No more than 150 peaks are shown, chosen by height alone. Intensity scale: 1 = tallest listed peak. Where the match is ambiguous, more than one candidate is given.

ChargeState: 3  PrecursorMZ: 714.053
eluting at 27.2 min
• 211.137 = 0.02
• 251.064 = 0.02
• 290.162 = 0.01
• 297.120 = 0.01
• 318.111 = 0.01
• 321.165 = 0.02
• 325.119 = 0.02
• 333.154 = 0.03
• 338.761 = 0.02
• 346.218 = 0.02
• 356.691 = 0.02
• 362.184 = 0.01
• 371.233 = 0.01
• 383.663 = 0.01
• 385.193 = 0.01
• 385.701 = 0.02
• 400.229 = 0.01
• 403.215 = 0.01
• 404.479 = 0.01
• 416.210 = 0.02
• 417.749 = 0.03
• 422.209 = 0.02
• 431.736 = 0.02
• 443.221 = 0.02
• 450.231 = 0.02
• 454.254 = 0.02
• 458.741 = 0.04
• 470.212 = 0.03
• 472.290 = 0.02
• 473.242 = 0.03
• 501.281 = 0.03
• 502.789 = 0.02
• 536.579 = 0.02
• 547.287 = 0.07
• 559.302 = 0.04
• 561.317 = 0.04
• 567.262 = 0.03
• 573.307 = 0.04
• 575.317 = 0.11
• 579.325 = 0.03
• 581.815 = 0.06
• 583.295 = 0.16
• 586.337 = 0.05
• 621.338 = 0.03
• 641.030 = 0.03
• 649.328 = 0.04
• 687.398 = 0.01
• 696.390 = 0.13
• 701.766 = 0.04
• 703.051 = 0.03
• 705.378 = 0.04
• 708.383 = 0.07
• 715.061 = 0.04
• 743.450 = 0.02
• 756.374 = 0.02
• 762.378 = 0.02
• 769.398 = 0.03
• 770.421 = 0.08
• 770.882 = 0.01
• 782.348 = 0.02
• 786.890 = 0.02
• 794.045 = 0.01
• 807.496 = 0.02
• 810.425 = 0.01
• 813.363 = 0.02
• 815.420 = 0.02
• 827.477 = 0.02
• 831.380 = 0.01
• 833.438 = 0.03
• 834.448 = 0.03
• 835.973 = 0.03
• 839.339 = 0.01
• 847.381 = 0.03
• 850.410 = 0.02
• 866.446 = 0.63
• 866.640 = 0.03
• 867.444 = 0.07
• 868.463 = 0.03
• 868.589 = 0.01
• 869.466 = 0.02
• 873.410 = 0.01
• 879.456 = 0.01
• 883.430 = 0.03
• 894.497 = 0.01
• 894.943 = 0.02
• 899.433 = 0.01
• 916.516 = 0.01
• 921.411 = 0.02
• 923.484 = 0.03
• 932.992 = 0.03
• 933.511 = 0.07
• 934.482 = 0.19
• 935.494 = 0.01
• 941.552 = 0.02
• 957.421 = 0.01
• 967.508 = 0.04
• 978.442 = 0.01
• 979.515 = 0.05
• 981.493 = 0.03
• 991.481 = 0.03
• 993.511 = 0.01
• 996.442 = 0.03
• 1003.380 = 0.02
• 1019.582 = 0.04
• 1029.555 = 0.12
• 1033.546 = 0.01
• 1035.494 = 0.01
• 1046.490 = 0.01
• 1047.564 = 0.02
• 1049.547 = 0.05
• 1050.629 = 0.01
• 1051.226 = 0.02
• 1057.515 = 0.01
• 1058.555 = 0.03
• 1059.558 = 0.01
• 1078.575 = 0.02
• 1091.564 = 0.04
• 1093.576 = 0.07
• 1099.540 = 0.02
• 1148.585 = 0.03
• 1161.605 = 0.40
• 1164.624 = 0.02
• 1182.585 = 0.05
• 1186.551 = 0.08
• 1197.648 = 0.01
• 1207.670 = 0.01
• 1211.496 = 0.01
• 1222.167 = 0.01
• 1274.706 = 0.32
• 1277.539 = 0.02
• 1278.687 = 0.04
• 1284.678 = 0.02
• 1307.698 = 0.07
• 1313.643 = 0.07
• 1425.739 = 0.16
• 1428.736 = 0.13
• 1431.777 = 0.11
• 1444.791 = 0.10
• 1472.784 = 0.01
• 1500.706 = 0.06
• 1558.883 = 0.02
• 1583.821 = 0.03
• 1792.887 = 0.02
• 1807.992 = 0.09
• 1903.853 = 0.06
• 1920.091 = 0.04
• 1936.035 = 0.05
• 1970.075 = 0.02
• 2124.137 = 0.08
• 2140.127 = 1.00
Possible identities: {"GFQHLLHTLNLPGHGLETR": 0.99}
PTMs: none; Calculated monoisotopic mass: 2139.1338 Da; Protein's organism: Homo sapiens; Neutral mass: 2139.137 Da; Order taken from the database: G1-F2, G15-L16, T18-R19
Fragment matches: {"333.154": "b3+", "356.691": "y6++", "385.193": "y7++", "458.741": "b8-H2O++", "470.212": "b4+", "547.287": "y10++", "575.317": "y5+", "583.295": "b5+", "696.390": "b6+", "708.383": "precursor-NH3+++", "769.398": "y7+", "770.421": "y14-H2O++", "815.420": "b7-H2O+", "833.438": "b7+", "834.448": "b7+ isotope", "835.973": "y15++", "866.446": "y8+", "867.444": "y8+ isotope", "868.463": "b16++", "932.992": "b17++", "934.482": "b8+", "979.515": "y9+", "1029.555": "b9-H2O+", "1033.546": "y18-NH3++", "1047.564": "b9+", "1093.576": "y10+", "1161.605": "b10+", "1274.706": "b11+", "1307.698": "y12+", "1444.791": "y13+", "1807.992": "y16+", "1936.035": "y17+", "2140.127": "precursor+"}

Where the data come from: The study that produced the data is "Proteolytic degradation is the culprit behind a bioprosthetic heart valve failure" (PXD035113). organism=Homo sapiens. Digestion protease: trypsin. Spectra from maXis.